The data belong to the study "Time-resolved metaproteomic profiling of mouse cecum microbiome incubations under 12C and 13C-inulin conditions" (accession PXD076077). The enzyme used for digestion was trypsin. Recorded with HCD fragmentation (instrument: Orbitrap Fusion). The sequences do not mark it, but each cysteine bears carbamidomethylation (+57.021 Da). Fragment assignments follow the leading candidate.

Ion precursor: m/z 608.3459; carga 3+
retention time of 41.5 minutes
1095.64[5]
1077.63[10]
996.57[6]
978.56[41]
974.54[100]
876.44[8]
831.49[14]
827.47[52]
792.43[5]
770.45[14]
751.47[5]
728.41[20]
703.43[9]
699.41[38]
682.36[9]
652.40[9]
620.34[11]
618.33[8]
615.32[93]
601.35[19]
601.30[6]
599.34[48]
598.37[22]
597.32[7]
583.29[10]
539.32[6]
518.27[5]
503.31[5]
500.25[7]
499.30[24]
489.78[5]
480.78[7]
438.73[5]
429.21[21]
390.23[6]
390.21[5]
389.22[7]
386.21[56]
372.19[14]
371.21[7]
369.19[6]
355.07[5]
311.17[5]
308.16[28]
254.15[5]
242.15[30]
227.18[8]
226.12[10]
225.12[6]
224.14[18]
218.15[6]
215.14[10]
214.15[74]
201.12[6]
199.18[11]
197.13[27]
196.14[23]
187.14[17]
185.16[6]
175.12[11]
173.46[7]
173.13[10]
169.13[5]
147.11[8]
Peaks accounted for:
- y1, 175.12
- b2-H2O, 226.12
- y6^2, 308.16
- y4, 390.21
- b10-H2O^2, 489.78
- y5, 518.27
- b5, 539.32
- y6, 615.32
- b6, 652.40
- y7, 728.41
- b7, 751.47
- y8, 827.47
- b10-H2O, 978.56
- b10, 996.57
- b11-H2O, 1077.63
- b11, 1095.64
Top candidate: DKPVVIVGTSVLPQGSAR, good
Mods: none
Formula: C80H139N23O25
Calculated monoisotopic mass: 1822.0312 Da
Mass error: -8.4 ppm
Explained intensity: 29%
Cleavages seen: 9 of 17
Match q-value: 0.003